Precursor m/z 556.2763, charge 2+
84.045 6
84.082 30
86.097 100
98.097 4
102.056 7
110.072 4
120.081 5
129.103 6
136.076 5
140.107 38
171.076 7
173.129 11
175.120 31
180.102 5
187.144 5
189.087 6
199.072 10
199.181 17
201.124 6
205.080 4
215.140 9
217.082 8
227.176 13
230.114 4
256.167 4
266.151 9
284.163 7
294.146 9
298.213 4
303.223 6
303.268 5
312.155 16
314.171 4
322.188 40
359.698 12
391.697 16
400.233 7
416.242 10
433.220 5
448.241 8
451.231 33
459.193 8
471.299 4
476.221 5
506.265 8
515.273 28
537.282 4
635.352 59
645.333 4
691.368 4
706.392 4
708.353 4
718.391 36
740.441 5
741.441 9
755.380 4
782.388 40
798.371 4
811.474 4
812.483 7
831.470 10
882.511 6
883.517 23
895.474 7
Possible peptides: {"ESIM(+15.99)K(+56.03)EFR": "probable"}
PTMs: oxidation on M4 and propionylation on K5 | Calculated mass: 1110.5379 Da | Error: +0.1 ppm | Intensity explained: 60% | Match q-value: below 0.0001 | Protein: Eukaryotic initiation factor 4A-III (EIF4A3, P38919) | Location: 317-324 | Organism: Homo sapiens | Precursor neutral mass: 1110.538 Da
Peak annotations:
mz,ion
84.045,E-H2O immonium
86.097,L/I immonium
102.056,a_1
120.081,F immonium
173.129,SI-CO internal
175.120,y_1
189.087,a_2
199.072,b_2-H2O
201.124,SI internal
217.082,b_2
312.155,b_3-H2O
314.171,K(+56.03)E internal
322.188,y_2
359.698,y_5-CH4SO++
391.697,y_5++
416.242,y_6-CH4SO++
433.220,y_3-H2O
448.241,y_6++
451.231,y_3
459.193,b_4-H2O
635.352,y_4
718.391,y_5-CH4SO
782.388,y_5
831.470,y_6-CH4SO
895.474,y_6

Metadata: The material is from Homo sapiens. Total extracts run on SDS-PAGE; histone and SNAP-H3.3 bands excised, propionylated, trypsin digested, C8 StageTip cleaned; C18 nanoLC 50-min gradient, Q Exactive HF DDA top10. Digestion was done with trypsin. Recorded with HCD fragmentation (instrument: Q Exactive HF).